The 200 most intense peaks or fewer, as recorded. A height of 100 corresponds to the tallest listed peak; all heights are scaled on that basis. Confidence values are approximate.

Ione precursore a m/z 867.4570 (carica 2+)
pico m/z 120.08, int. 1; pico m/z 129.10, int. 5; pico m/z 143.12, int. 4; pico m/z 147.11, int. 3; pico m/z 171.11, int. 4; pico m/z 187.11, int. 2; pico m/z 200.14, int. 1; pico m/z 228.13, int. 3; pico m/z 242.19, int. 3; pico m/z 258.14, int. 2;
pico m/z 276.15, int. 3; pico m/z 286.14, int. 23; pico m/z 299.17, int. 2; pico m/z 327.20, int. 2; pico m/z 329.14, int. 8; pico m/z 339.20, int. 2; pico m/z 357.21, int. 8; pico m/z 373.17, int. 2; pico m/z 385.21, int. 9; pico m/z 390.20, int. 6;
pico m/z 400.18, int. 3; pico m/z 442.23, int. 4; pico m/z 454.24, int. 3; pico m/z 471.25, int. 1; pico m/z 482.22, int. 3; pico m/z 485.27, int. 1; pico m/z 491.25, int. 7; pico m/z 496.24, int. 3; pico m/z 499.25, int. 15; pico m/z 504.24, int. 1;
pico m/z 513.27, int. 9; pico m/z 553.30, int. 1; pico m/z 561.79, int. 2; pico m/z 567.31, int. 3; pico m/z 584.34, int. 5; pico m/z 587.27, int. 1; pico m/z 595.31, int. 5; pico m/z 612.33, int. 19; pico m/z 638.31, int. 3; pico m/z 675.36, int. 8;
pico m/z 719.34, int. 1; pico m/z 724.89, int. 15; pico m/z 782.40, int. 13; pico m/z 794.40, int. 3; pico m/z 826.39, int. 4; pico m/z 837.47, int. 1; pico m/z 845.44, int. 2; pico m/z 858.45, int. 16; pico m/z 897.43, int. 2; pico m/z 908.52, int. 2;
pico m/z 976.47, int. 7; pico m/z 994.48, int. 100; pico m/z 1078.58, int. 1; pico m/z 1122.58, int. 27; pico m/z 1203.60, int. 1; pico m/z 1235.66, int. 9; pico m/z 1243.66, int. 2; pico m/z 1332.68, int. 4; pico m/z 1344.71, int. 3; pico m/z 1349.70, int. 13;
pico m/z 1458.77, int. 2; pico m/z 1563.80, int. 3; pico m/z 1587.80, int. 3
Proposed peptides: {"AVDVNLKPASTFTNEK": "99%"}
Mods: none
Chemical formula: C76H124N20O26
Share of listed intensity explained: 91%
Cleavages seen: 13 of 15
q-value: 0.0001
Order taken from the database: A1-V2, S10-T11
Matched peaks:
* 120.08 = imm(F)
* 129.10 = y1-H2O
* 143.12 = a2
* 147.11 = y1
* 171.11 = b2
* 200.14 = internal NL-CO
* 228.13 = internal NL
* 258.14 = a3
* 276.15 = y2
* 286.14 = b3
* 327.20 = internal VNL
* 329.14 = internal DVN
* 357.21 = a4
* 373.17 = y3-NH3
* 385.21 = b4
* 390.20 = y3
* 442.23 = internal DVNL
* 471.25 = a5
* 482.22 = b5-NH3
* 491.25 = y4
* 499.25 = b5
* 504.24 = internal PASTF
* 561.79 = y10++
* 584.34 = a6
* 595.31 = b6-NH3
* 612.33 = b6
* 638.31 = y5
* 675.36 = y12++
* 724.89 = y13++
* 782.40 = y14++
* 794.40 = b15++
* 826.39 = y7
* 858.45 = prec-H2O++
* 897.43 = y8
* 908.52 = b9
* 976.47 = y9-H2O
* 994.48 = y9
* 1078.58 = b11-H2O
* 1122.58 = y10
* 1235.66 = y11
* 1243.66 = b12
* 1332.68 = y12-NH3
* 1344.71 = b13
* 1349.70 = y12
* 1458.77 = b14
* 1563.80 = y14
* 1587.80 = b15

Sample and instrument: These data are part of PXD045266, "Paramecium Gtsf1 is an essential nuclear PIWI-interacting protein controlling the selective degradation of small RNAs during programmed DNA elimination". The biological source of the sample is Paramecium triaurelia. Experimental condition: strain: 51; material: whole cells; time: about 1.5 h before onset of autogamy; extract: anti-FLAG immunoprecipitation. Peptides were generated by digestion with trypsin. The instrument used was LTQ Orbitrap Elite.